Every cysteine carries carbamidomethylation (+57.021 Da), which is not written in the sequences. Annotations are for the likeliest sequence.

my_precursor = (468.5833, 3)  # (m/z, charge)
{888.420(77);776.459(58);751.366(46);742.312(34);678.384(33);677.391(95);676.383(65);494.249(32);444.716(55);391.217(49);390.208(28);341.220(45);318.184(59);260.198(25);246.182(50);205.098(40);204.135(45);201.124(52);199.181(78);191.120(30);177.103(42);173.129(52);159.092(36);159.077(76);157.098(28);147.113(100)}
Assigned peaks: 147.113 [y1]; 157.098 [b2]; 246.182 [y2]; 318.184 [int. GFL]; 444.716 [y7 2+]; 494.249 [y8 2+]; 751.366 [y6]; 888.420 [y7]
Peptide: VGFLVHNFDEVK
Confidence: almost certain, 99%
Mods: none
Elemental formula: C66H98N16O18
Calculated monoisotopic mass: 1402.7245 Da
Precursor error: +2.5 ppm
Intensity explained: 34%
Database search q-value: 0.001
Measured neutral mass: 1402.728 Da

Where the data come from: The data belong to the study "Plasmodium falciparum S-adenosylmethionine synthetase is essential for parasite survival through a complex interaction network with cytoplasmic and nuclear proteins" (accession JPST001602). Sample details: organism: Plasmodium falciparum; strain: NF54; extract: streptavidin pull-down of biotinylated proteins; method: nanoLC-MS/MS Orbitrap Exploris 480 DDA positive mode. Digested with trypsin. Ions fragmented via HCD.